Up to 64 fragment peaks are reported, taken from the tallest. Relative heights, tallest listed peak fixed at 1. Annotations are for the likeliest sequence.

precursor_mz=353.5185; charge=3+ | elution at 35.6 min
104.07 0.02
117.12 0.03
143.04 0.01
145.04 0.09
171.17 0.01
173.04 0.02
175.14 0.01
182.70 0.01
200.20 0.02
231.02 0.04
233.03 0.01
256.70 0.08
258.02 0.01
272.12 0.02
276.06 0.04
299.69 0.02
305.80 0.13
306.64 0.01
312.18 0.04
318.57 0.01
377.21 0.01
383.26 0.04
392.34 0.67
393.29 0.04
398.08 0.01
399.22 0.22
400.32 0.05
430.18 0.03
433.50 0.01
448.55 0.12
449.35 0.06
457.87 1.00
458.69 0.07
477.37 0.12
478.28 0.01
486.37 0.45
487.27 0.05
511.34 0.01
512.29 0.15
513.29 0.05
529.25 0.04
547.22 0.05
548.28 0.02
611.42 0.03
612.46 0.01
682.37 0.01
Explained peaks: [(104.07, "immonium M"), (117.12, "a2"), (145.04, "b2"), (200.20, "y3^2"), (256.70, "y4^2"), (276.06, "b3"), (305.80, "y8^3"), (312.18, "y2"), (383.26, "y7-H2O^2"), (392.34, "y7^2"), (399.22, "y3"), (400.32, "y3 iso1"), (430.18, "b5-H2O"), (457.87, "y8^2"), (477.37, "y9-H2O^2"), (486.37, "y9^2"), (512.29, "y4"), (513.29, "y4 iso1"), (529.25, "b6-H2O"), (547.22, "b6"), (548.28, "b6 iso1"), (611.42, "y5"), (612.46, "y5 iso1"), (682.37, "y6")]
Top hit: SGMTAVISHR, probability 99%
Modifications: none | Elemental formula: C43H75N15O14S | Matched intensity: 85% | Measured neutral mass: 1057.534 Da | Order taken from the database: H9-R10

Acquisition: The study's record names Mesomycoplasma hyopneumoniae 232 and Mycoplasma feriruminatoris. Experimental condition: strain: 232; material: cells; medium: Hayflick medium without glucose with 0.5% sodium pyruvate; time: 48 h growth. Cleaved with trypsin. Instrument: LTQ Orbitrap Velos; fragmentation: CID. Fragment tolerance: 0.5 m/z.